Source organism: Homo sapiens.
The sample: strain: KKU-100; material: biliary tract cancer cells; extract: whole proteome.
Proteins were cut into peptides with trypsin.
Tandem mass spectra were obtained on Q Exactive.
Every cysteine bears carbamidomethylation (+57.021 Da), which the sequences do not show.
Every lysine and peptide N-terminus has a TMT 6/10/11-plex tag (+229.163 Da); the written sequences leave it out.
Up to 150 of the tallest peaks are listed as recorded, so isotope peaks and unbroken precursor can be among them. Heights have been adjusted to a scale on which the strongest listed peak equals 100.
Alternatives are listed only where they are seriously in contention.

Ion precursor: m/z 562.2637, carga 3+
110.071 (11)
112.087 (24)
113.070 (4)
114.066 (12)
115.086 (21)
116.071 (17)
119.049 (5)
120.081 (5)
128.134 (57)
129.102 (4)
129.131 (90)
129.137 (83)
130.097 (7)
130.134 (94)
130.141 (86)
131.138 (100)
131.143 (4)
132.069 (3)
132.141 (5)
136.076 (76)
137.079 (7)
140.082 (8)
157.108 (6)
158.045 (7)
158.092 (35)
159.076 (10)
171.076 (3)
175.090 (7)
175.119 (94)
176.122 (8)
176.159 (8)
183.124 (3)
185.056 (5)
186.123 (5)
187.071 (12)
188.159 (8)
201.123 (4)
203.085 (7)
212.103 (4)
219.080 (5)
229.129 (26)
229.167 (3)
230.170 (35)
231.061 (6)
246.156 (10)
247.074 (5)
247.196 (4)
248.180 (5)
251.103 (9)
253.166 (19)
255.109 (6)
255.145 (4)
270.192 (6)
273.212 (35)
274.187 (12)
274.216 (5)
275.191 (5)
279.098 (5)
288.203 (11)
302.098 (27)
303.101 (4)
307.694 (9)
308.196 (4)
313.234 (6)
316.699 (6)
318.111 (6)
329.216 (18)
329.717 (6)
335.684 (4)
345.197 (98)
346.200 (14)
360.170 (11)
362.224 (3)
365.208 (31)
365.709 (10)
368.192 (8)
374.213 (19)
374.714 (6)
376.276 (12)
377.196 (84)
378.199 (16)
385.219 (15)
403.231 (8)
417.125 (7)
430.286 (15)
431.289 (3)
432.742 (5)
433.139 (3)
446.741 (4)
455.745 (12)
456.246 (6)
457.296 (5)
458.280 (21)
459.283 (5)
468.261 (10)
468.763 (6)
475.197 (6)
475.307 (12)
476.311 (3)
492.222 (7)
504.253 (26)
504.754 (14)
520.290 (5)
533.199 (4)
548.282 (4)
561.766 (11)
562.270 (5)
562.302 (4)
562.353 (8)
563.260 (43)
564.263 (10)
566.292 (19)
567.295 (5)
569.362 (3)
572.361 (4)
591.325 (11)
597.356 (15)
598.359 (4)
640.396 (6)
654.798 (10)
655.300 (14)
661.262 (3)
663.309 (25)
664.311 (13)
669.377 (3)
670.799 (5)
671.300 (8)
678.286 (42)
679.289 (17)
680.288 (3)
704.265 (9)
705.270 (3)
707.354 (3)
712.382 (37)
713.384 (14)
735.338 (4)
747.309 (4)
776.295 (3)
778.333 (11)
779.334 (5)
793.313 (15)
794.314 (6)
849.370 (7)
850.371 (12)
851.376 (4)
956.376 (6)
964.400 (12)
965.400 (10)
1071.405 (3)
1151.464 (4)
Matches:
#1 DIRDYN[+0.9840]DADMAR	99%
Mods: deamidation on N6 | Formula: C66[13C]4H110N19[15N]O26S | Calculated mass: 1683.7725 Da | Matched intensity: 70% | Neutral mass: 1683.769 Da
Ions assigned: 112.09 -> imm. R-17; 128.13 -> tag reporter; 129.13 -> tag reporter; 129.14 -> tag reporter; 130.13 -> tag reporter; 130.14 -> tag reporter; 131.14 -> tag reporter; 131.14 -> tag reporter; 132.14 -> tag reporter isotope; 136.08 -> imm. Y; 137.08 -> imm. Y isotope; 157.11 -> y1-18; 158.09 -> y1-17; 159.08 -> internal DA-28; 175.09 -> internal MA-28; 175.12 -> y1; 176.12 -> y1 isotope; 187.07 -> internal DA; 203.09 -> internal MA; 219.08 -> internal DM-28; 229.13 -> y2-17; 230.17 -> whole tag; 231.06 -> internal N[+0.9840]D; 246.16 -> y2; 247.07 -> internal DM; 251.10 -> internal DY-28; 270.19 -> internal IR; 279.10 -> internal DY; 302.10 -> internal N[+0.9840]DA; 303.10 -> internal N[+0.9840]DA isotope; 307.69 -> b3^2; 308.20 -> b3^2 isotope; 318.11 -> internal ADM; 345.20 -> b1; 346.20 -> b1 isotope; 360.17 -> y3-17; 365.21 -> b4^2; 365.71 -> b4^2 isotope; 377.20 -> y3; 378.20 -> y3 isotope; 385.22 -> internal IRD; 417.13 -> internal N[+0.9840]DAD; 430.29 -> a2; 431.29 -> a2 isotope; 433.14 -> internal DADM; 446.74 -> b5^2; 458.28 -> b2; 459.28 -> b2 isotope; 475.20 -> y4-17; 492.22 -> y4; 504.25 -> b6^2; 504.75 -> b6^2 isotope; 548.28 -> internal IRDY; 597.36 -> b3-17; 598.36 -> b3-17 isotope; 654.80 -> b9^2; 655.30 -> b9^2 isotope; 661.26 -> y6-17; 670.80 -> y11^2; 671.30 -> y11^2 isotope; 678.29 -> y6; 679.29 -> y6 isotope; 680.29 -> y6 2nd isotope; 712.38 -> b4-17; 713.38 -> b4-17 isotope; 793.31 -> y7; 794.31 -> y7 isotope; 956.38 -> y8; 1071.41 -> y9